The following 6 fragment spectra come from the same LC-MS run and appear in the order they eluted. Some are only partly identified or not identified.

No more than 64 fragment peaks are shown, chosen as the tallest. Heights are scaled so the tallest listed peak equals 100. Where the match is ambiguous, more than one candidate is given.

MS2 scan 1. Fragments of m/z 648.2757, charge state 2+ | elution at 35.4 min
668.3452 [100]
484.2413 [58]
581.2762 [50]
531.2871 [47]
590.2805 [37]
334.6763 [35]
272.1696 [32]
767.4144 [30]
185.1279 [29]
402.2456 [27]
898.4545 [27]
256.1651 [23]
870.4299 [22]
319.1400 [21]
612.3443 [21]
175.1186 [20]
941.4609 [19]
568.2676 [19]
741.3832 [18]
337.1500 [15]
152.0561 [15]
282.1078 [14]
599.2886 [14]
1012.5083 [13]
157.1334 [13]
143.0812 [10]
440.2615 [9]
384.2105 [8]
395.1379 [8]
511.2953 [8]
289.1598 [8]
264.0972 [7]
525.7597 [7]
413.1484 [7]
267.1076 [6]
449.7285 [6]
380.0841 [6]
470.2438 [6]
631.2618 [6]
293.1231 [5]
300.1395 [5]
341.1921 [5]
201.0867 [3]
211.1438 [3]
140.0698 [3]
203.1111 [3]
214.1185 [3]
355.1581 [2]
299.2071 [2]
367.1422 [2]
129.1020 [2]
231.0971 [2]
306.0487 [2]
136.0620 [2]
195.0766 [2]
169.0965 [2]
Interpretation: ETS(+79.97)MVHELNR
Confidence: firm
Precursor mass error: -0.7 ppm
Matched peaks:
175.12 y(1)+
289.16 y(2)+
402.25 y(3)+
531.29 y(4)+
668.35 y(5)+
334.68 y(5)++
767.41 y(6)+
384.21 y(6)++
898.45 y(7)+
449.73 y(7)++
231.10 b(2)+
484.24 y(8)-H3PO4++
380.08 b(3)-H2O+
599.29 precursor-H3PO4++
267.11 int(HE)

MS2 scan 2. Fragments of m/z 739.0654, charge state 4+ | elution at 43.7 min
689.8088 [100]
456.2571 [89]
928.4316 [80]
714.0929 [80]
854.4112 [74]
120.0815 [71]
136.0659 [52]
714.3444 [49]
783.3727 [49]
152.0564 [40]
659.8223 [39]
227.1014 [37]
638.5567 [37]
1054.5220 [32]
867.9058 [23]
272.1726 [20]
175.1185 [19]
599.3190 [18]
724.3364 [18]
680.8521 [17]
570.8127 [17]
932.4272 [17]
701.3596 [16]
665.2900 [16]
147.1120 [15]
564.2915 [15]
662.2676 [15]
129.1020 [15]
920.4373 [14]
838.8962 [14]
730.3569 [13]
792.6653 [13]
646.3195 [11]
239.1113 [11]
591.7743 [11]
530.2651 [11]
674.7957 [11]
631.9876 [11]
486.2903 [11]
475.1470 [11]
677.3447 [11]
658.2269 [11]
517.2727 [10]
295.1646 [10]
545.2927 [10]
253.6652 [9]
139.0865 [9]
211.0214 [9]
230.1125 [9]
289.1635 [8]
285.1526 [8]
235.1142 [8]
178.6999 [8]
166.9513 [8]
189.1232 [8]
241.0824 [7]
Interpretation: RAPS(+79.97)TS(+79.97)PSFEGTQETYTVAHEENVR
Confidence: tentative
Alternatives: RAPST(+79.97)S(+79.97)PSFEGTQETYTVAHEENVR (speculative); RAPS(+79.97)T(+79.97)SPSFEGTQETYTVAHEENVR (speculative); RAPSTS(+79.97)PS(+79.97)FEGTQETYTVAHEENVR (speculative)
Matched peaks, assuming the first:
175.12 y(1)+
517.27 y(4)+
646.32 y(5)+
783.37 y(6)+
854.41 y(7)+
1054.52 y(9)+
659.82 y(11)++
724.34 y(12)++
838.90 y(14)++
662.27 b(6)-H3PO4+
120.08 imm(F)

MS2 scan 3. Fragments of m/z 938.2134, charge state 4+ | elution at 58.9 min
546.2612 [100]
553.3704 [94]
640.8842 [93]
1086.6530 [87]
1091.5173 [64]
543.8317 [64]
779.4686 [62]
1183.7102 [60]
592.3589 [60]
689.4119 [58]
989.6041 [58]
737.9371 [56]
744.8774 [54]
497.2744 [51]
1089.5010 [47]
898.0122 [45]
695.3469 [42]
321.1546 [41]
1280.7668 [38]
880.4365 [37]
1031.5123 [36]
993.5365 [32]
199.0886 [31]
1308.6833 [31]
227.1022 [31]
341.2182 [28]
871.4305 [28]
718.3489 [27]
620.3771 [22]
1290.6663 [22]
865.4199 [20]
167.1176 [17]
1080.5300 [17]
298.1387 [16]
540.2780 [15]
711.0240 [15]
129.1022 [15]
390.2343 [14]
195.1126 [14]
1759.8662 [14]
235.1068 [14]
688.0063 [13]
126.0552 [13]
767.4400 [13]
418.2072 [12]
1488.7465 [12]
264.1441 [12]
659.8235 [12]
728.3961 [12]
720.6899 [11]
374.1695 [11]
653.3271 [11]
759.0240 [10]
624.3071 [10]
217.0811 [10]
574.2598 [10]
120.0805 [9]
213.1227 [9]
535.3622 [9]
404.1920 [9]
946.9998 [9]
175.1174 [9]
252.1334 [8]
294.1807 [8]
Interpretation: KPSKYPLC(+57.02)SADAAVSTT(+79.97)PPGS(+79.97)PPPPPPLPEPPVLK
Confidence: fair
Alternatives: KPSKYPLC(+57.02)SADAAVS(+79.97)TTPPGS(+79.97)PPPPPPLPEPPVLK (speculative); KPSKYPLC(+57.02)SADAAVST(+79.97)TPPGS(+79.97)PPPPPPLPEPPVLK (speculative)
Matched peaks, assuming the first:
553.37 y(5)+
779.47 y(7)+
390.23 y(7)++
989.60 y(9)+
1086.65 y(10)+
543.83 y(10)++
1183.71 y(11)+
592.36 y(11)++
1280.77 y(12)+
640.88 y(12)++
689.41 y(13)++
737.94 y(14)++
947.00 y(18)++
624.31 b(11)++
659.82 b(12)++
695.35 b(13)++
1488.75 b(14)+
744.88 b(14)++
129.10 y(1)-H2O+
898.01 y(18)-H3PO4++
1759.87 b(17)-H3PO4+
880.44 b(17)-H3PO4++
1089.50 b(21)-H3PO4++
167.12 int(PP-CO)
195.11 int(PP)
227.10 int(PE)
252.13 int(PPG)
294.18 int(PPV)

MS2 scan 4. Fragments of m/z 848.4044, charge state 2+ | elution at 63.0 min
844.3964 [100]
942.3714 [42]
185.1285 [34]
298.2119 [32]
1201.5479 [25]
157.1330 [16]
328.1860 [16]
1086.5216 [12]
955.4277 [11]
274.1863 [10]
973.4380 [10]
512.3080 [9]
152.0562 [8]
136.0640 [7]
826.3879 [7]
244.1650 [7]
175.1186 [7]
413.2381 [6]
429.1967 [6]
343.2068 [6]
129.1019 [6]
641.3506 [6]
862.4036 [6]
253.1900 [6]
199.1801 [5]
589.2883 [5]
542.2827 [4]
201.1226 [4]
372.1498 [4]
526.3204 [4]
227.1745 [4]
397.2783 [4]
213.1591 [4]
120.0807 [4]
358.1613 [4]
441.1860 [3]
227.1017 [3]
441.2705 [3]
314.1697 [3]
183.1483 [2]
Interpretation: AILVDLEPGTMDS(+79.97)VR
Confidence: firm
Precursor mass error: -0.5 ppm
Matched peaks:
175.12 y(1)+
274.19 y(2)+
441.19 y(3)+
942.37 y(8)+
185.13 b(2)+
298.21 b(3)+
397.28 b(4)+
512.31 b(5)+
343.21 y(3)-H3PO4+
844.40 y(8)-H3PO4+
973.44 y(9)-H3PO4+
1086.52 y(10)-H3PO4+
1201.55 y(11)-H3PO4+
157.13 a(2)+
199.18 int(IL-CO)
213.16 int(LV)
227.10 int(EP)
227.17 int(IL)
328.19 int(LVD)
358.16 int(DLE)
441.27 int(ILVD)

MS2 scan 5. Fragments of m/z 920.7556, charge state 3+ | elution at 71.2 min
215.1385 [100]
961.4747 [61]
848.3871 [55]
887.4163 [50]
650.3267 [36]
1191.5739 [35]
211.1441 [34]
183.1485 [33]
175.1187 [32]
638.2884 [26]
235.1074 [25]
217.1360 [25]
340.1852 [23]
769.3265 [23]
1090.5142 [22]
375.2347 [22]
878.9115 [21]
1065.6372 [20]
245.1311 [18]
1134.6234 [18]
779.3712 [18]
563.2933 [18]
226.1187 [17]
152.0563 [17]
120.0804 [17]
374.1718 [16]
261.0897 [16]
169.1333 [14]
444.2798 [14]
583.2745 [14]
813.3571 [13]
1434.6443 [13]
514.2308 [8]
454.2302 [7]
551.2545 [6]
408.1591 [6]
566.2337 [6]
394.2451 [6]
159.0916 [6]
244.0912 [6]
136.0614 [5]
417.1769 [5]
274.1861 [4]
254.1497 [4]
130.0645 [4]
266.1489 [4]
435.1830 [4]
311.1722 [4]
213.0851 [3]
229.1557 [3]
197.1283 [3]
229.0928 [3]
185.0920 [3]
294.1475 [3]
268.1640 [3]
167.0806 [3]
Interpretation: IMEFSAPLPLENETEIS(+79.97)ESGMTVR
Confidence: firm
Precursor mass error: +0.5 ppm
Matched peaks:
175.12 y(1)+
274.19 y(2)+
375.23 y(3)+
563.29 y(5)+
650.33 y(6)+
779.37 y(7)+
245.13 b(2)+
374.17 b(3)+
848.39 y(8)-H3PO4+
961.47 y(9)-H3PO4+
1090.51 y(10)-H3PO4+
1191.57 y(11)-H3PO4+
1434.64 y(13)-H3PO4+
887.42 y(16)-H3PO4++
217.14 a(2)+
183.15 int(PL-CO)
211.14 int(PL)
235.11 int(FS)
244.09 int(EN)
261.09 int(ME)
340.19 int(PLE)
408.16 int(MEF)
435.18 int(EFSA)
454.23 int(PLEN)
583.27 int(PLENE)
120.08 imm(F)

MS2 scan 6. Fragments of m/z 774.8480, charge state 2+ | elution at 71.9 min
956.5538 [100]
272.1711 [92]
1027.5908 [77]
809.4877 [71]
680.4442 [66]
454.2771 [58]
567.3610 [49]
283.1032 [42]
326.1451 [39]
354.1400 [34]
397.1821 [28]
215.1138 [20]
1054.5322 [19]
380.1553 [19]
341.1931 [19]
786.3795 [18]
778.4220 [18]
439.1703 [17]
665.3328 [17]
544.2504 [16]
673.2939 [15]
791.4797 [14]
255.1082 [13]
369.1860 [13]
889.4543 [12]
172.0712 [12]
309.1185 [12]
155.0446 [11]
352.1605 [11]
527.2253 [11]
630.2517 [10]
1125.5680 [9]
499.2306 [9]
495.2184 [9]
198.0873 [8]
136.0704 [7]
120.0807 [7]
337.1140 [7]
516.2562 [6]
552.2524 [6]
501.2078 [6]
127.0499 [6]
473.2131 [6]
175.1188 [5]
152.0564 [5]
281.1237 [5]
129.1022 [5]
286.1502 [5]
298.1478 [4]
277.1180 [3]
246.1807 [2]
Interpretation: AS(+79.97)GQAFELILS(+79.97)PR
Confidence: firm
Precursor mass error: +1.8 ppm
Matched peaks:
175.12 y(1)+
272.17 y(2)+
439.17 y(3)+
552.25 y(4)+
665.33 y(5)+
778.42 y(6)+
1054.53 y(8)+
1125.57 y(9)+
341.19 y(3)-H3PO4+
454.28 y(4)-H3PO4+
567.36 y(5)-H3PO4+
680.44 y(6)-H3PO4+
809.49 y(7)-H3PO4+
889.45 y(7)-H2O+
956.55 y(8)-H3PO4+
1027.59 y(9)-H3PO4+
198.09 b(3)-H3PO4+
326.15 b(4)-H3PO4+
397.18 b(5)-H3PO4+
544.25 b(6)-H3PO4+
673.29 b(7)-H3PO4+
786.38 b(8)-H3PO4+
277.12 int(FE)
120.08 imm(F)

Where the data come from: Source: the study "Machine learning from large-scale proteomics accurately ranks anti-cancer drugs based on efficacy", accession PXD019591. The sample was sourced from Homo sapiens. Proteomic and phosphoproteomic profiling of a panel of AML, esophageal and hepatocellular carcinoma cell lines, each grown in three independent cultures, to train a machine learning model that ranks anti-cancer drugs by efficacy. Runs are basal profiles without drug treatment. Conditions of this sample: material: cancer cell line. The proteins were cleaved with trypsin. Spectrometer: Q Exactive Plus.